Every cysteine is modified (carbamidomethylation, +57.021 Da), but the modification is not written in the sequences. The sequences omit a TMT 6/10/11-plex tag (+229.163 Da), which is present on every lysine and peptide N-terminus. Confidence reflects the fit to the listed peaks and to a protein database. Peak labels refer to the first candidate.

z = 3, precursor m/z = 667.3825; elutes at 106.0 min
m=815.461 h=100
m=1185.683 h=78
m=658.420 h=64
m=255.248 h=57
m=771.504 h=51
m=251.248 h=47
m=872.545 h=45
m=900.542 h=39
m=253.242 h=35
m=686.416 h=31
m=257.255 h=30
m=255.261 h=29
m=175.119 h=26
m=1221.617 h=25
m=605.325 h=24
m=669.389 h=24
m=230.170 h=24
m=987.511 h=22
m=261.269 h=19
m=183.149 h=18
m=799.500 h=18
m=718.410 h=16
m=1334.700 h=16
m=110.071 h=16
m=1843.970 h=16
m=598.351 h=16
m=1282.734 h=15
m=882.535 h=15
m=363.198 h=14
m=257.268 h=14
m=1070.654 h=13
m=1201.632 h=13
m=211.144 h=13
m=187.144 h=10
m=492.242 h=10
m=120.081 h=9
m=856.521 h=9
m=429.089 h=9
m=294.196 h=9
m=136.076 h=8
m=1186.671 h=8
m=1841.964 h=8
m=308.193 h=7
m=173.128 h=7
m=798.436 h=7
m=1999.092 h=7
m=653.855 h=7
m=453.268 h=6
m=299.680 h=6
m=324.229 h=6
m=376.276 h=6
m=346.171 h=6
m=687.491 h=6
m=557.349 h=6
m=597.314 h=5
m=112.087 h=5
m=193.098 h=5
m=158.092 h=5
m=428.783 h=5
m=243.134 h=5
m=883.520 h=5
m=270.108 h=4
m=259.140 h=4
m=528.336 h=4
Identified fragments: 175.119 is y1+ +R; 363.198 is y3+ +ST; 492.242 is y4+ +E; 605.325 is y5+ +L; 718.410 is y6+ +L; 815.461 is y7+ +P; 987.511 is y9+ +GD; 1201.632 is y11+ +TI; 308.193 is b3++ +RTQ; 686.416 is b4+ +A; 799.500 is b5+ +I; 900.542 is b6+ +T; 1070.654 is b8+ +IG; 1185.683 is b9+ +D; 1282.734 is b10+ +P; 158.092 is y1-NH3+; 259.140 is y2-NH3+; 346.171 is y3-NH3+; 798.436 is y7-NH3+; 598.351 is b3-NH3+; 299.680 is b3-NH3++; 669.389 is b4-NH3+; 882.535 is b6-H2O+; 883.520 is b6-NH3+; 658.420 is a4+; 771.504 is a5+; 183.149 is internal-PL-CO; 211.144 is internal-PL; 243.134 is internal-LE; 270.108 is internal-GDP; 324.229 is internal-PLL; 453.268 is internal-PLLE; 112.087 is imm. R-NH3; 230.170 is whole tag
Proposed peptide: RTQAITIGDPLLESTR
Conf.: very high
Mods: only the fixed ones; Calculated monoisotopic mass: 1999.1265 Da; Mass error: -0.4 ppm; Cleavages seen: 12 of 15; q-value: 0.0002; Protein's organism: Cyprinodon variegatus; Residues the ladder does not order: R1-Q3, S14-T15

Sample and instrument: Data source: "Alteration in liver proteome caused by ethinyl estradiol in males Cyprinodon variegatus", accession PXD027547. The analysed material came from Cyprinodon variegatus. Recorded for this sample: run type: fraction series; material: liver; sex: male; TMT mix: 5 ethinyl estradiol 100 ng/L pools and 5 solvent control (DMSO) pools; time: 7 days exposure. Cleavage enzyme: trypsin. Measurements were performed with LTQ Orbitrap Elite as the instrument.